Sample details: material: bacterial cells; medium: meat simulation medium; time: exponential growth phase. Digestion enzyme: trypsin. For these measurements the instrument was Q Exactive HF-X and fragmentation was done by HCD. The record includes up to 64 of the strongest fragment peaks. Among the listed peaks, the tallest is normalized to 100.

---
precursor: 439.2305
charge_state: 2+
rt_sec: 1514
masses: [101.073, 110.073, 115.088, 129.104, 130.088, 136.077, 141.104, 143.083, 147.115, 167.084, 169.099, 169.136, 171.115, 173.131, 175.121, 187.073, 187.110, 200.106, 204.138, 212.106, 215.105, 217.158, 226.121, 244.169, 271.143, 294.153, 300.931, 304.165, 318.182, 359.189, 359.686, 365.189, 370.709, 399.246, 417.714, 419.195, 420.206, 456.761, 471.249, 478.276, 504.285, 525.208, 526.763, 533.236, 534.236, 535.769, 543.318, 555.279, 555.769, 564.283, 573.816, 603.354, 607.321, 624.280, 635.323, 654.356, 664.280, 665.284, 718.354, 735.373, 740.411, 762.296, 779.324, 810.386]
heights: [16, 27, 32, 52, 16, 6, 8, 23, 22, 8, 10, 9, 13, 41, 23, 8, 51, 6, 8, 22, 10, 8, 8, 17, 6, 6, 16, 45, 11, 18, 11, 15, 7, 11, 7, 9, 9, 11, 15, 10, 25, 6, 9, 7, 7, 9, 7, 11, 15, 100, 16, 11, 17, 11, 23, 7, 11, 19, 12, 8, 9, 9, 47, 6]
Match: AAQELAM[Oxidation]K
Probability: 99%
Molecular formula: C36H64N10O13S
Precursor mass error: +10.2 ppm
Backbone bonds with an ion: 6 of 7
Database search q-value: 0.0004
Neutral mass: 876.446 Da
Stretches of unproven order: none
Marked peaks: 129.104 (y(1)-H2O); 304.165 (y(5)^2+); 115.088 (a(2)); 143.083 (b(2)); 147.115 (y(1)); 359.189 (y(6)-H2O^2+); 607.321 (y(5)); 130.088 (y(1)-NH3); 101.073 (imm Q); 365.189 (y(3)); 718.354 (y(6)-NH3); 478.276 (y(4)); 543.318 (y(5)-CH4SO); 294.153 (y(2)); 271.143 (b(3))